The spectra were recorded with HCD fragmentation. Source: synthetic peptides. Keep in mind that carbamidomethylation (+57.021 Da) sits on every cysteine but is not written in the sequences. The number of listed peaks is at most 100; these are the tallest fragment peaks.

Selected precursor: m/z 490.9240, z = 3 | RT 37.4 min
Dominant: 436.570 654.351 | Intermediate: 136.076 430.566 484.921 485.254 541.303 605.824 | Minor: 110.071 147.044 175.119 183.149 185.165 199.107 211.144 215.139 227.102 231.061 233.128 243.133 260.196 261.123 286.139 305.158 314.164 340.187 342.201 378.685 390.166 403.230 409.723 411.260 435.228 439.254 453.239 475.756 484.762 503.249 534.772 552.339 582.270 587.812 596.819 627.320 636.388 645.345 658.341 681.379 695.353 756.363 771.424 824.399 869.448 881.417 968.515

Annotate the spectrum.
Imm-H 110.07, Imm-Y 136.08, y1 175.12, int. PE-28 199.11, int. EL-28 215.14, int. PE 227.10, a2 233.13, int. EL 243.13, b2 261.12, y5-18^2+ 305.16, y5^2+ 314.16, int. PEL 340.19, int. ELV 342.20, y6^2+ 378.69, b3 390.17, y3 403.23, y7^2+ 435.23, y11^3+ 436.57, int. PELV 439.25, y8-18^2+ 475.76, y8^2+ 484.76, prec-18^3+ 484.92, prec-17^3+ 485.25, b4 503.25, b9^2+ 534.77, y9^2+ 541.30, int. PELVL 552.34, y10-18^2+ 596.82, y10^2+ 605.82, y5 627.32, y11-18^2+ 645.35, y11^2+ 654.35, int. PELVLE 681.38, y6 756.36, y7 869.45, y8 968.52

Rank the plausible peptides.
YPELVLEHSLDR, 99%